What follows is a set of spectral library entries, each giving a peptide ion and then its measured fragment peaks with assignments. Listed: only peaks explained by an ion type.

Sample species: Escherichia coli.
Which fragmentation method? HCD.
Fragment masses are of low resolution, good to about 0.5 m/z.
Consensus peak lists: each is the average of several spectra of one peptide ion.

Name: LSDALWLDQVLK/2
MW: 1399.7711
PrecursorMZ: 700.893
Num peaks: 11
260.2 20 y2
359.2 46 y3
387.1 100 b4
543.3 20 y9(2+)
686.5 17 b6
1014.6 90 y8
1015.6 27 y8 M+1
1085.7 31 y9
1200.7 50 y10
1201.7 17 y10 M+1
1287.8 42 y11
Estimated confidence: almost certain, 99%

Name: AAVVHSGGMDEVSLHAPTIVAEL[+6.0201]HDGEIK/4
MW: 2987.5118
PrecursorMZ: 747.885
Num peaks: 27
242.1 66 b3
341.2 20 b4
409.2 26 y7(2+)
460.3 20 b5-H2O
478.4 38 b5
527.8 18 b11(2+)
546.1 26 y15(3+)
565.4 39 b6
745.8 27 b15(2+)
750.2 38 y14(2+)
781.4 33 b16(2+)
817.4 41 y7
818.6 100 y15(2+)
838.1 60 y24(3+)
880.7 46 b18(2+)
883.7 97 y25(3+)
925.5 20 b10
937.2 61 b19(2+)
946.5 43 y8
968.2 30 y18(2+)
986.6 19 b20(2+)
1017.7 49 y9
1032.8 19 y19(2+)
1116.7 35 y10
1153.6 31 b12
1155.8 21 y21(2+)
1427.9 31 y13
Estimated confidence: almost certain, 99%